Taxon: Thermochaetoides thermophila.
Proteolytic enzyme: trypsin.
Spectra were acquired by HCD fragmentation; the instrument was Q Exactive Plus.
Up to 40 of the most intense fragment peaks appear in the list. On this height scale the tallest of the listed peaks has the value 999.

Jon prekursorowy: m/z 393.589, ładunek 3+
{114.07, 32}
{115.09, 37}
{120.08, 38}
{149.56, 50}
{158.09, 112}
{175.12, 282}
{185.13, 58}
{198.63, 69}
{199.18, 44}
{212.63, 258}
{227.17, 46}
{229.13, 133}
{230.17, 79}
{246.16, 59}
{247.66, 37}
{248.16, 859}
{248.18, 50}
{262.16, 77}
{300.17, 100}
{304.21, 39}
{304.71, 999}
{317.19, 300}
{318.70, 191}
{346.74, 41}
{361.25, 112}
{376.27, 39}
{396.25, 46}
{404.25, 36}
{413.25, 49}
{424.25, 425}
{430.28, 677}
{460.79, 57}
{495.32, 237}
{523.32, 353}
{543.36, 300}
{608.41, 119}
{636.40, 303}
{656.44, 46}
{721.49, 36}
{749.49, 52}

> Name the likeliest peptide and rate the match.
* [TMT6plex]-H[Carbamidomethyl]VLILAAR: 90%

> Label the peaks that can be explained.
158.09	y1-NH3
175.12	y1
185.13	int(LA)
199.18	int(LI-CO)
212.63	b1²⁺
227.17	int(LI)
229.13	y2-NH3
230.17	whole tag
246.16	y2
262.16	b2²⁺
300.17	y3-NH3
317.19	y3
318.70	b3²⁺
396.25	a1
413.25	y4-NH3
424.25	b1
430.28	y4
495.32	a2
523.32	b2
543.36	y5
608.41	a3
636.40	b3
656.44	y6
721.49	a4
749.49	b4

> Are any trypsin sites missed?
Zero.

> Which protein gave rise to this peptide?
40S ribosomal protein S7 (CTHT_0021240, G0S8C4, Chaetomium thermophilum), residues 95 to 102.

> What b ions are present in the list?
b1, b2, b3 and b4.